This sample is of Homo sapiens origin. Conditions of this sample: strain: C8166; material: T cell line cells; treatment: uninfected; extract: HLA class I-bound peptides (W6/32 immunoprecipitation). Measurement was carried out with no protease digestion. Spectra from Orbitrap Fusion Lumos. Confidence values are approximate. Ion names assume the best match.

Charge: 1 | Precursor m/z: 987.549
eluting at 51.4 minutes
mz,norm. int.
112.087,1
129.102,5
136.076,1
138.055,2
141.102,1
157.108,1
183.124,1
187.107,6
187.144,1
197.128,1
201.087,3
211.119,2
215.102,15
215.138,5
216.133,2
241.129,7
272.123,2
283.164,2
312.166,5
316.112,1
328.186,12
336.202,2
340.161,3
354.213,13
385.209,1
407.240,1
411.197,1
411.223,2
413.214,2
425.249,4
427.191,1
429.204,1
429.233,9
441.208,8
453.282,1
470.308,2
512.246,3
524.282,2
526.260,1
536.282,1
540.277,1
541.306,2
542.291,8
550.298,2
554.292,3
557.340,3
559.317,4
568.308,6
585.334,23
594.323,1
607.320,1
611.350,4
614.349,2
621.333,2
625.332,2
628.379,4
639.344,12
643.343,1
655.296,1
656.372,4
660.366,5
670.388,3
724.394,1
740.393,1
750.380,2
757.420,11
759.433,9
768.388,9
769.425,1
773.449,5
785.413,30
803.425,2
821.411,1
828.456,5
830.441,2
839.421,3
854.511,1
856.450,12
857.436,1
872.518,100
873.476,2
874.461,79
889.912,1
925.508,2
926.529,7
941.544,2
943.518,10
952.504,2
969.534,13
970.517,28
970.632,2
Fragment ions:
112.087: Imm-R-17
187.107: a2
187.144: int(LT-28)
197.128: int(LT-18)
201.087: int(AE)
215.102: b2
215.138: int(LT)
272.123: int(AEA)
328.186: b3
385.209: y4-18
411.223: b4-18
429.233: b4
470.308: int(VLTR)
541.306: y5-18
542.291: y5-17
557.340: a5
559.317: y5
568.308: b5-17
585.334: b5
628.379: a6
639.344: b6-17
643.343: y6-17
656.372: b6
660.366: y6
757.420: a7
768.388: b7-17
773.449: y7
785.413: b7
828.456: a8
839.421: b8-17
854.511: y8-18
856.450: b8
872.518: y8
969.534: parent-18
970.517: parent-17
ID: DVLTRAEAL
Confidence: confident, 99%
Mods: none
Chemical formula: C42H74N12O15
Monoisotopic mass: 986.5397 Da
Bonds covered: 8 of 8
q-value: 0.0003
Source protein: TBC1 domain family member 17 (TBC1D17, Q9HA65)
Location: 566-574
Residues whose order the peaks leave open: none